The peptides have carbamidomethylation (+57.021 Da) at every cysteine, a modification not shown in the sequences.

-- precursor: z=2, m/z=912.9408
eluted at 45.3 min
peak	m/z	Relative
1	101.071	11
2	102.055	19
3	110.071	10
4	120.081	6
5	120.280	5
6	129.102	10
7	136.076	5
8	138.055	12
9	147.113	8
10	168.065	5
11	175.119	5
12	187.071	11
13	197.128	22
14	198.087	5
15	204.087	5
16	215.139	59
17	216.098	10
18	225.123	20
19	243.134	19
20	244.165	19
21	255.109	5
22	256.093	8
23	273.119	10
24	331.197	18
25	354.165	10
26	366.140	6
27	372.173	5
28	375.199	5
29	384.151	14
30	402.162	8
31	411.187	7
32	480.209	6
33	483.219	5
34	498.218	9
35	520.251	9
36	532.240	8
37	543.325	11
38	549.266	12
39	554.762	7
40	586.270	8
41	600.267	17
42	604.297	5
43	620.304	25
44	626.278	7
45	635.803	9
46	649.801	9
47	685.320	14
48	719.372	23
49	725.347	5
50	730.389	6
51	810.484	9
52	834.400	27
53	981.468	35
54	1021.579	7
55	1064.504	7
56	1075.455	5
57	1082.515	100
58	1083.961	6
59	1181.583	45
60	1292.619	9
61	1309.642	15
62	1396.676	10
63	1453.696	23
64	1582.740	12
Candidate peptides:
  EIEGSQVTFDVAW[Dioxidation]SPK 90%
Modifications: dioxidation on W13 | Formula: C81H121N19O29 | Mass error: +5.1 ppm | Share of listed intensity explained: 73% | Protein: Di-N-acetylchitobiase (Ctbs, Q8R242) | Residues: 154-169 | Order taken from the database: E1-I2
Fragment matches: 147.113 -> y1 | 244.165 -> y2 | 331.197 -> y3 | 549.266 -> y4 | 620.304 -> y5 | 719.372 -> y6 | 834.400 -> y7 | 981.468 -> y8 | 1082.515 -> y9 | 1181.583 -> y10 | 1309.642 -> y11 | 1396.676 -> y12 | 1453.696 -> y13 | 1582.740 -> y14 | 243.134 -> b2 | 372.173 -> b3 | 129.102 -> y1-H2O | 532.240 -> y4-NH3 | 1064.504 -> y9-H2O | 1292.619 -> y11-NH3 | 225.123 -> b2-H2O | 354.165 -> b3-H2O | 411.187 -> b4-H2O | 498.218 -> b5-H2O | 626.278 -> b6-H2O | 725.347 -> b7-H2O | 102.055 -> a1 | 215.139 -> a2 | 187.071 -> EG internal | 198.087 -> SQ-H2O internal | 216.098 -> SQ internal | 255.109 -> GSQ-H2O internal | 273.119 -> GSQ internal | 402.162 -> EGSQ internal | 101.071 -> Imm-Q | 120.081 -> Imm-F

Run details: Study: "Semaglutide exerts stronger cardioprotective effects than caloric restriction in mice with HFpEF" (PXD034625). The sample material stems from Mus musculus. Recorded for this sample: material: blood plasma. Digest: trypsin. MS2 fragmentation method: HCD.